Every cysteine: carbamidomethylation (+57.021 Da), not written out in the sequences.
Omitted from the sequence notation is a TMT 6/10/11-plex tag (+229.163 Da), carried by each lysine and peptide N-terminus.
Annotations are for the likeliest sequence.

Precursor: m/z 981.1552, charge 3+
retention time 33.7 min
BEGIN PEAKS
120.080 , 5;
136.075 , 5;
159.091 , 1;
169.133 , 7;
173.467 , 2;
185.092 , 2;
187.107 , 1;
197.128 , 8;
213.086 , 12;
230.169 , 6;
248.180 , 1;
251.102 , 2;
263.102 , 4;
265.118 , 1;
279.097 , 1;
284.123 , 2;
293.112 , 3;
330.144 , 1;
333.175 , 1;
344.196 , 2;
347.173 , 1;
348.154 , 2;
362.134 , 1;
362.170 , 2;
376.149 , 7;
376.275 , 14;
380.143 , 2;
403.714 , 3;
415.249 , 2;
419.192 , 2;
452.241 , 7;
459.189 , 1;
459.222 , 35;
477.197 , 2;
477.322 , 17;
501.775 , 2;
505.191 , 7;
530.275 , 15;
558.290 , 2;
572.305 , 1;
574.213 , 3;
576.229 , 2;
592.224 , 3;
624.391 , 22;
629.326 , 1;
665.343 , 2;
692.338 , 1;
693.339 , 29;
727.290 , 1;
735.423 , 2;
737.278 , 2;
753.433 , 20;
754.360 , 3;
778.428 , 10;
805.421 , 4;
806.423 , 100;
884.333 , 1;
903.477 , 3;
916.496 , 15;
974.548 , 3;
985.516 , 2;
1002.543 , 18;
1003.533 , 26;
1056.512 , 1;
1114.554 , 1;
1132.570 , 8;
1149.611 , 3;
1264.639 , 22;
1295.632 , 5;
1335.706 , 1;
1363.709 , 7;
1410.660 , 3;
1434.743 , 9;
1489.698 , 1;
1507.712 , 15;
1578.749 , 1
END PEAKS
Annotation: 376.275 = y1, 477.322 = y2, 624.391 = y3, 753.433 = y4, 916.496 = y5, 1003.533 = y6, 1132.570 = y7, 1295.632 = y8, 1410.660 = y9, 1507.712 = y10, 754.360 = y10(2+), 1578.749 = y11, 415.249 = b2, 530.275 = b3, 693.339 = b4, 806.423 = b5, 903.477 = b6, 1002.543 = b7, 1149.611 = b8, 1264.639 = b9, 1363.709 = b10, 1434.743 = b11, 735.423 = y4-18, 1114.554 = y7-18, 1489.698 = y10-18, 985.516 = b7-17, 665.343 = a4, 778.428 = a5, 974.548 = a7, 1335.706 = a10, 169.133 = int PV-28, 185.092 = int PD-28, 197.128 = int PV, 213.086 = int PD, 251.102 = int SY, 263.102 = int FD, 265.118 = int YE-28, 279.097 = int DY, 284.123 = int APD, 293.112 = int YE, 344.196 = int PVF, 362.134 = int YES-18, 362.170 = int VFD, 376.149 = int PDY, 380.143 = int YES, 459.222 = int PVFD, 505.191 = int PDYE, 558.290 = int PVFDV, 592.224 = int PDYES, 629.326 = int PVFDVA, 120.080 = immonium F, 136.075 = immonium Y, 230.169 = tag ion
Possible sequences:
1) GQDYLPVFDVAPDYESYEFTK [99%]
PTMs: only the fixed ones
Calculated monoisotopic mass: 2940.4475 Da
Explained intensity: 92%
Backbone bonds with an ion: 19 of 20
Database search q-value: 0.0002
Protein match: Elongation factor 1-gamma-like protein (CTHT_0067860, G0SGX0)
Protein's organism: Chaetomium thermophilum
Measured neutral mass: 2940.444 Da

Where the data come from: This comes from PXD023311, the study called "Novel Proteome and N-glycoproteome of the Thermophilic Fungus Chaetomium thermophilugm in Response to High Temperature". Source organism: Thermochaetoides thermophila. Experimental condition: strain: CGMCC 3.17990; material: mycelium; medium: CCM medium; time: 3 days growth; temperature: 30, 50 and 55 °C mixed in one TMT set; fraction: 14. Digestion: trypsin. Spectra were acquired by HCD fragmentation; the instrument was Q Exactive Plus.